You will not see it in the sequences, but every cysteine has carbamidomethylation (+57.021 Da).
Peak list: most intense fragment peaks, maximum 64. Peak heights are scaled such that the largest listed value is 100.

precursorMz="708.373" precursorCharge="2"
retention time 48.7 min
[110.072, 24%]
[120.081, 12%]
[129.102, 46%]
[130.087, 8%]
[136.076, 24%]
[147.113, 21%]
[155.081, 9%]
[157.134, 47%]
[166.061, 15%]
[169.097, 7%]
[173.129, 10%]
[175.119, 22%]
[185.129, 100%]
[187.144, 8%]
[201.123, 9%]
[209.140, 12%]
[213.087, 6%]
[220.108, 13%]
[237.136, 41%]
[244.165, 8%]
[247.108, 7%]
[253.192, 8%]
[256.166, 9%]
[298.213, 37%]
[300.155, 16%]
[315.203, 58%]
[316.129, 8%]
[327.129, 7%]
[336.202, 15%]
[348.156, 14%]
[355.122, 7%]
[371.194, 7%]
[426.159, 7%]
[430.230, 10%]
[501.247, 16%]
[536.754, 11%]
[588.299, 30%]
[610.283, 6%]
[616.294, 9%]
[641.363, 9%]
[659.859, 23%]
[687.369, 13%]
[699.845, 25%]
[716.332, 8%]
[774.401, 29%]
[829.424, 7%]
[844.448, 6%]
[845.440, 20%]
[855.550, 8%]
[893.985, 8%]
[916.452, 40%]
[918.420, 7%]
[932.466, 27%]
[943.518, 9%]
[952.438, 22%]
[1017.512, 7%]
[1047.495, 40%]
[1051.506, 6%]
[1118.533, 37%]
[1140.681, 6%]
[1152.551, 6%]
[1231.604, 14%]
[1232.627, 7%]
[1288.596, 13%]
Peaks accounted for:
b2	185.129
y3	315.203
a2	157.134
y1-18	129.102
y11	1047.495
b3	298.213
y12	1118.533
y6	588.299
y8	774.401
y10	932.466
y1	147.113
y9	845.440
internal-LAD	300.155
y7	687.369
y4	430.230
y2-17	201.123
internal-ALA	256.166
y1-17	130.087
internal-ALAD	371.194
internal-PA	169.097
internal-DP	213.087
Peptide matches: {"LALADSASVGTDPAK": "99%"}
Formula: C60H102N16O23; Intensity explained: 52%; Source protein: Mitochondrial Processing Peptidase alpha subunit (MPP, D8LCU2); Location: 391-405; Precursor neutral mass: 1414.731 Da; Cleavage: one end was not made by the enzyme; Stretches of unproven order: L1-A2, G10-T11, P13-A14

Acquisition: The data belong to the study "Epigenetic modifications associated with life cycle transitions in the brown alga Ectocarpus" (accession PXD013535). Sampled organism(s): Ectocarpus siliculosus. The sample: strain: Ec32; material: histones from isolated nuclei; extract: acid-extracted histones, SDS-PAGE gel band, protease digest. The protease used was trypsin. Instrument: Q Exactive HF-X; fragmentation: HCD.